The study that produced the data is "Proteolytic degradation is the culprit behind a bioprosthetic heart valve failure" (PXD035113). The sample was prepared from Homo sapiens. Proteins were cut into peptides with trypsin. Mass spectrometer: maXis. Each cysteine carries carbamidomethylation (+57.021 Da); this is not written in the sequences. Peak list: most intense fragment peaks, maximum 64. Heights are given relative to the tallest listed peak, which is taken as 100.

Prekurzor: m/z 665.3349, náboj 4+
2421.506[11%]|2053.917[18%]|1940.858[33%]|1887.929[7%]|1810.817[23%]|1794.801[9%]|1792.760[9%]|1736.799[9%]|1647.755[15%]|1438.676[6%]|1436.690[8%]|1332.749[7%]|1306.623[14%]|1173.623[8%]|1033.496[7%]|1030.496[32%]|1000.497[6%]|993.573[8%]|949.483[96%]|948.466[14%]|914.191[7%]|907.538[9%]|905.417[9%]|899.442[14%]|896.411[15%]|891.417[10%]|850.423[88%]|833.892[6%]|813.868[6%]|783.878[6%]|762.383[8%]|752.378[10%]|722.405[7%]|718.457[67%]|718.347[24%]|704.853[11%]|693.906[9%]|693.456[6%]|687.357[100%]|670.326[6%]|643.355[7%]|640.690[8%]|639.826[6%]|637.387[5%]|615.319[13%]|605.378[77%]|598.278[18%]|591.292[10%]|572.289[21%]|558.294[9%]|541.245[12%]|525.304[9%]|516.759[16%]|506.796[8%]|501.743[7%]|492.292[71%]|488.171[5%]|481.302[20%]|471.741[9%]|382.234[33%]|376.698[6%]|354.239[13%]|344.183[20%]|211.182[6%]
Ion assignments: 492.292 -> y4; 605.378 -> y5 +L; 718.457 -> y6 +L; 993.573 -> y9 +SGM; 615.319 -> b5; 752.378 -> b6 +H; 376.698 -> b6++; 899.442 -> b7 +F; 1030.496 -> b8 +M; 572.289 -> b9++ +I; 1306.623 -> b10 +Y; 718.347 -> b11++ +E; 905.417 -> b15++; 1940.858 -> b16 +M; 2053.917 -> b17 +L; 1647.755 -> b13-H2O; 896.411 -> b15-H2O++
ID: VDRPFHFMIYEETSGMLLFLGR
Conf.: 99%
Elemental formula: C123H184N30O32S2 | Calculated mass: 2657.3134 Da | Error: -1.1 ppm | Neutral mass: 2657.310 Da | Residues whose order the peaks leave open: V1-F5, E12-T13, S14-G15, F19-R22